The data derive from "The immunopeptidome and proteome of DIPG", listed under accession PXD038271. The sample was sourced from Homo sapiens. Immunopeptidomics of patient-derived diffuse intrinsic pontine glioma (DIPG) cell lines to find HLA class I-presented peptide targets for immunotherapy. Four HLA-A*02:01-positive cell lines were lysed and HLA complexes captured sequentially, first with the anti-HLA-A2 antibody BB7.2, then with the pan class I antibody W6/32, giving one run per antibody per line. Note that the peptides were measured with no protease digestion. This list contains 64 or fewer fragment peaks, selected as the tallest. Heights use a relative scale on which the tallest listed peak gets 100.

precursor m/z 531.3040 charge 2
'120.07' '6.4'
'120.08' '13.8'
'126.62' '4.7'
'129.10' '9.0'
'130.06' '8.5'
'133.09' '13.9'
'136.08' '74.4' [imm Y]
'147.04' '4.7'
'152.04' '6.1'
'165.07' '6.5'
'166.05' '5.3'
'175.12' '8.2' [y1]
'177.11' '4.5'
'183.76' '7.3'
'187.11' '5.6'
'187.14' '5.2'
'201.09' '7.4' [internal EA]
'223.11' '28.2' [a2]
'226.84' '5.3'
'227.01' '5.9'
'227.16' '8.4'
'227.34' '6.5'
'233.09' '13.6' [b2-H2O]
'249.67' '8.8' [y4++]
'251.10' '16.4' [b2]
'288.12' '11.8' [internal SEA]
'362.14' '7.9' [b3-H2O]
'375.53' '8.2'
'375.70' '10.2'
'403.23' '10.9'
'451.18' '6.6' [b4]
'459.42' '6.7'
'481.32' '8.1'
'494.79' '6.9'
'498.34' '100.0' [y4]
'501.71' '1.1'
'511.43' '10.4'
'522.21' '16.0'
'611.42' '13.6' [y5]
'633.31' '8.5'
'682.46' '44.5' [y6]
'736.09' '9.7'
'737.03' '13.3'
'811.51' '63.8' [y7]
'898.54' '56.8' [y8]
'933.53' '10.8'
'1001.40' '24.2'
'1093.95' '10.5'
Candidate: YSEAIPILR (prob. 0.99)
Modified residues: none; Error: +1.6 ppm; Intensity explained: 62%; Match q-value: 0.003; Species: Homo sapiens; Order not fixed by the main ion series: P6-L8